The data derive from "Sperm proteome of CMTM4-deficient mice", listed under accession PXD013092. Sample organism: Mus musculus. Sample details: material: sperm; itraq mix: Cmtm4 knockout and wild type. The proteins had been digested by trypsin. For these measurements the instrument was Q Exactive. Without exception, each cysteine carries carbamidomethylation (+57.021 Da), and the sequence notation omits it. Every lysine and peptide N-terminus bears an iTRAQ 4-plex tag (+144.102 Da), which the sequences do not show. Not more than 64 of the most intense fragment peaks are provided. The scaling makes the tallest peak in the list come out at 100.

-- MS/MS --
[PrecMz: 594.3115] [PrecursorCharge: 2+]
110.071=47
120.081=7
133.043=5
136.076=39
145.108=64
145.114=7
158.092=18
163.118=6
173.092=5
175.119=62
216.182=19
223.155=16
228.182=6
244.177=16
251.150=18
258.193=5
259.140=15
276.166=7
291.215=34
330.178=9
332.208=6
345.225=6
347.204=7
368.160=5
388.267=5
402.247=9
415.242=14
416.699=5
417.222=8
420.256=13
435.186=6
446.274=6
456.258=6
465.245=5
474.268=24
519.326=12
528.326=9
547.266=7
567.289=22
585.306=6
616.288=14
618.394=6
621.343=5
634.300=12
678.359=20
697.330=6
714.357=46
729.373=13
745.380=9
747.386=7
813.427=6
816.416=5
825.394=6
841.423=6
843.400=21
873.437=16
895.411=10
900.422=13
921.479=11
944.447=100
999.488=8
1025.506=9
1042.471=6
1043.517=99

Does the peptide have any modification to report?
Negative.

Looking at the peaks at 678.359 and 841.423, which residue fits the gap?
Subtraction gives 163.064, which matches the residue mass of tyrosine (Y) (163.063).

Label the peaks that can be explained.
| m/z | ion |
|---|---|
| 120.08 | imm(F) |
| 136.08 | imm(Y) |
| 145.11 | intact tag |
| 158.09 | y1-17 |
| 173.09 | int. AT |
| 175.12 | y1 |
| 216.18 | a1 |
| 244.18 | b1 |
| 259.14 | y2-17 |
| 276.17 | y2 |
| 330.18 | y3-17 |
| 345.23 | b2 |
| 347.20 | y3 |
| 368.16 | int. FGY |
| 435.19 | int. TEFG |
| 446.27 | a3 |
| 456.26 | b3-18 |
| 474.27 | b3 |
| 567.29 | y5 |
| 585.31 | parent-18^2 |
| 621.34 | b4 |
| 678.36 | b5 |
| 697.33 | y6-17 |
| 714.36 | y6 |
| 813.43 | a6 |
| 825.39 | y7-18 |
| 841.42 | b6 |
| 843.40 | y7 |
| 944.45 | y8 |

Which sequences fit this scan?
- VTEFGYATR (prob. 99%)

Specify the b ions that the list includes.
b1, b2, b3, b4, b5 and b6.

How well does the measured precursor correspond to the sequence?
theoretical_mz=594.3125; error=-1.7 ppm.